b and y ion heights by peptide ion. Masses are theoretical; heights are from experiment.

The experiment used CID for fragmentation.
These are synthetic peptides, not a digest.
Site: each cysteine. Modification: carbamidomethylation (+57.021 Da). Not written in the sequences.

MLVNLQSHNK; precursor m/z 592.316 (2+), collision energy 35
BEGIN PEAKS
(245.1318 | 378) b2+;
(261.1557 | 238) y2+;
(344.2002 | 159) b3+;
(398.2146 | 122) y3+;
(420.7198 | 106) y7++;
(458.2432 | 109) b4+;
(470.2540 | 1000) y8++;
(485.2467 | 462) y4+;
(519.2635 | 23) b9++;
(526.7960 | 336) y9++;
(571.3272 | 187) b5+;
(613.3052 | 338) y5+;
(699.3858 | 69) b6+;
(726.3893 | 333) y6+;
(786.4178 | 32) b7+;
(840.4323 | 917) y7+;
(923.4767 | 259) b8+;
(939.5007 | 640) y8+;
(1037.5197 | 122) b9+;
(1052.5847 | 38) y9+
END PEAKS

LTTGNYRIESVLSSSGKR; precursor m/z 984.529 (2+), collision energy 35
BEGIN PEAKS
(303.2139 | 14) y2+;
(316.1867 | 1) b3+;
(360.2354 | 36) y3+;
(373.2082 | 6) b4+;
(447.2674 | 64) y4+;
(487.2511 | 11) b5+;
(525.2829 | 2) y10++;
(534.2994 | 73) y5+;
(568.2908 | 21) b10++;
(621.3315 | 127) y6+;
(650.3144 | 37) b6+;
(659.8755 | 52) y12++;
(674.3670 | 28) b12++;
(734.4155 | 193) y7+;
(741.4072 | 137) y13++;
(761.3990 | 28) b14++;
(798.4286 | 27) y14++;
(806.4155 | 218) b7+;
(826.9394 | 56) y15++;
(833.4258 | 100) b16++;
(833.4839 | 100) y8+;
(877.4632 | 214) y16++;
(897.4733 | 116) b17++;
(919.4996 | 211) b8+;
(920.5160 | 1000) y9+;
(927.9871 | 127) y17++;
(1048.5422 | 634) b9+;
(1049.5586 | 652) y10+;
(1135.5742 | 46) b10+;
(1162.6426 | 378) y11+;
(1234.6426 | 139) b11+;
(1318.7438 | 4) y12+;
(1347.7267 | 183) b12+;
(1434.7587 | 68) b13+;
(1481.8070 | 4) y13+;
(1521.7908 | 48) b14+;
(1608.8228 | 80) b15+;
(1665.8442 | 63) b16+;
(1793.9392 | 848) b17+
END PEAKS

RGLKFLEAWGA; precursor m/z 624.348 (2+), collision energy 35
BEGIN PEAKS
(214.1299 | 9) b2+;
(327.2139 | 89) b3+;
(333.1557 | 241) y3+;
(358.2343 | 39) b6++;
(404.1928 | 79) y4+;
(422.7556 | 79) b7++;
(455.3089 | 213) b4+;
(458.2742 | 76) b8++;
(461.2451 | 56) y8++;
(533.2354 | 57) y5+;
(551.3138 | 1000) b9++;
(579.8246 | 574) b10++;
(602.3773 | 220) b5+;
(646.3195 | 36) y6+;
(715.4614 | 216) b6+;
(793.3879 | 36) y7+;
(844.5040 | 450) b7+;
(915.5411 | 666) b8+;
(921.4828 | 21) y8+;
(1091.5884 | 14) y10+;
(1101.6204 | 31) b9+
END PEAKS

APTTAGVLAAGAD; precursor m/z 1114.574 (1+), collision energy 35
BEGIN PEAKS
(333.1405 | 4) y4+;
(371.1925 | 11) b4+;
(404.1776 | 6) y5+;
(442.2296 | 33) b5+;
(499.2511 | 48) b6+;
(517.2617 | 27) y6+;
(598.3195 | 162) b7+;
(616.3301 | 16) y7+;
(673.3515 | 55) y8+;
(711.4036 | 359) b8+;
(744.3887 | 37) y9+;
(782.4407 | 640) b9+;
(845.4363 | 51) y10+;
(853.4778 | 777) b10+;
(910.4993 | 483) b11+;
(946.4840 | 37) y11+;
(981.5364 | 1000) b12+;
(1043.5367 | 20) y12+
END PEAKS

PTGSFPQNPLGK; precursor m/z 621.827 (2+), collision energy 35
BEGIN PEAKS
(199.1077 | 40) b2+;
(204.1343 | 28) y2+;
(256.1292 | 21) b3+;
(317.2183 | 7) y3+;
(343.1612 | 51) b4+;
(377.2163 | 15) y7++;
(414.2711 | 161) y4+;
(450.7505 | 14) y8++;
(490.2296 | 178) b5+;
(494.2665 | 5) y9++;
(522.7773 | 14) y10++;
(528.3140 | 74) y5+;
(573.3011 | 65) y11++;
(587.2824 | 20) b6+;
(656.3726 | 25) y6+;
(715.3409 | 29) b7+;
(753.4254 | 1000) y7+;
(829.3839 | 89) b8+;
(900.4938 | 184) y8+;
(926.4366 | 5) b9+;
(987.5258 | 62) y9+;
(1039.5208 | 50) b10+;
(1044.5472 | 333) y10+;
(1096.5422 | 24) b11+;
(1145.5950 | 88) y11+
END PEAKS

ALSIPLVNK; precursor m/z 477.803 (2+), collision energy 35
BEGIN PEAKS
(147.1128 | 5) y1+;
(185.1284 | 225) b2+;
(237.1577 | 1) y4++;
(261.1557 | 38) y2+;
(272.1605 | 81) b3+;
(285.6841 | 66) y5++;
(342.2262 | 4) y6++;
(360.2242 | 16) y3+;
(385.2445 | 170) b4+;
(442.2842 | 19) y8++;
(473.3082 | 1) y4+;
(482.2973 | 1) b5+;
(570.3610 | 1000) y5+;
(595.3813 | 7) b6+;
(683.4450 | 105) y6+;
(694.4498 | 15) b7+;
(770.4771 | 958) y7+;
(808.4927 | 8) b8+;
(883.5612 | 1) y8+
END PEAKS

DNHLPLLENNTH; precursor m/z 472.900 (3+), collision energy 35
BEGIN PEAKS
(156.0768 | 58) y1+;
(184.0717 | 5) b3++;
(186.0873 | 4) y3++;
(230.0771 | 12) b2+;
(243.1088 | 48) y4++;
(257.1244 | 37) y2+;
(289.1401 | 125) b5++;
(307.6301 | 165) y5++;
(345.6821 | 391) b6++;
(364.1721 | 469) y6++;
(367.1360 | 25) b3+;
(371.1674 | 98) y3+;
(402.2242 | 1000) b7++;
(420.7141 | 25) y7++;
(466.7455 | 174) b8++;
(469.2405 | 1) y8++;
(480.2201 | 57) b4+;
(485.2103 | 496) y4+;
(523.7669 | 114) b9++;
(525.7825 | 15) y9++;
(577.2729 | 106) b5+;
(580.7884 | 35) b10++;
(594.3120 | 22) y10++;
(614.2529 | 838) y5+;
(631.3122 | 28) b11++;
(651.3335 | 4) y11++;
(690.3569 | 525) b6+;
(727.3369 | 247) y6+;
(803.4410 | 189) b7+;
(840.4210 | 10) y7+;
(932.4836 | 15) b8+;
(1050.5579 | 1) y9+
END PEAKS